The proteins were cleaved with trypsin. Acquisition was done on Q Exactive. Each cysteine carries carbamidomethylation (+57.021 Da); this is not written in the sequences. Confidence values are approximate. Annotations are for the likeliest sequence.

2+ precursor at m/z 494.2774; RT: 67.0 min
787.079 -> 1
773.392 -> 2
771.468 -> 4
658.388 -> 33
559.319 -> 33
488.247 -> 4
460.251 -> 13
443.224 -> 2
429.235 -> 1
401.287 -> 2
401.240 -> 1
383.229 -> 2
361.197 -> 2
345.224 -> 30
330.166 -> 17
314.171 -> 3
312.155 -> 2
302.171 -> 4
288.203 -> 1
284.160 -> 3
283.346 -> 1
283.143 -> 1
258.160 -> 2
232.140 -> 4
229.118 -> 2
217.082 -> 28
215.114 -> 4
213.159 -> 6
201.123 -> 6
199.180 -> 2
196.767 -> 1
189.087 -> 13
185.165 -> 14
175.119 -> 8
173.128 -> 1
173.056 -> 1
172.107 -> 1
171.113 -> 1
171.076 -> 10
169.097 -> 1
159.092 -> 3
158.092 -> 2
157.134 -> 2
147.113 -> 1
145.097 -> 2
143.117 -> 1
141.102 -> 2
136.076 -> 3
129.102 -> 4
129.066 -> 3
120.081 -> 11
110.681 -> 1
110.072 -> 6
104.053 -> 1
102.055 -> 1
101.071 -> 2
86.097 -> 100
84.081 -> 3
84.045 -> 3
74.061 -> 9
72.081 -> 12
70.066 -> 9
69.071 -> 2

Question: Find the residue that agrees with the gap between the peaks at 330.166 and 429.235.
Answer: Spacing 99.069 -> valine (V), residue mass 99.068.

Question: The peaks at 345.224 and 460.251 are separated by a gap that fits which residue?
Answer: The difference is 115.027, which corresponds to aspartate (D), residue mass 115.027.

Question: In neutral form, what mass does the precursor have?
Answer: Neutral mass = 2 × (m/z − 1.00728) = 986.540 Da.

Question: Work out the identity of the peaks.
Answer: {"72.08": "immonium V", "74.06": "a1", "86.10": "immonium L/I", "143.12": "internal IG-CO", "158.09": "y1-NH3", "171.11": "internal IG", "175.12": "y1", "185.17": "internal IV-CO", "189.09": "a2", "201.12": "internal DI-CO", "213.16": "internal IV", "215.11": "y2-NH3", "217.08": "b2", "229.12": "internal DI", "232.14": "y2", "302.17": "a3", "312.16": "b3-H2O", "314.17": "internal VVD", "330.17": "b3", "345.22": "y3", "401.24": "a4", "429.24": "b4", "443.22": "y4-NH3", "460.25": "y4", "559.32": "y5", "658.39": "y6", "771.47": "y7"}

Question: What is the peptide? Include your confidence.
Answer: TDIVVDIGR, probability 0.99

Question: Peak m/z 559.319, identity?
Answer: At m/z 559.319 the ion is y5, which denotes the last 5 residues (VDIGR), charge 1+.

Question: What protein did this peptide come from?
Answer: Xanthine dehydrogenase/oxidase (A0A8C4IQP1), residues 1186 to 1194; number of other genes with the same peptide: 8.

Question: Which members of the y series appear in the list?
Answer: y1, y2, y3, y4, y5, y6 and y7.

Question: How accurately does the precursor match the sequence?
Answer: The computed m/z is 494.2771; the error is therefore +0.6 ppm.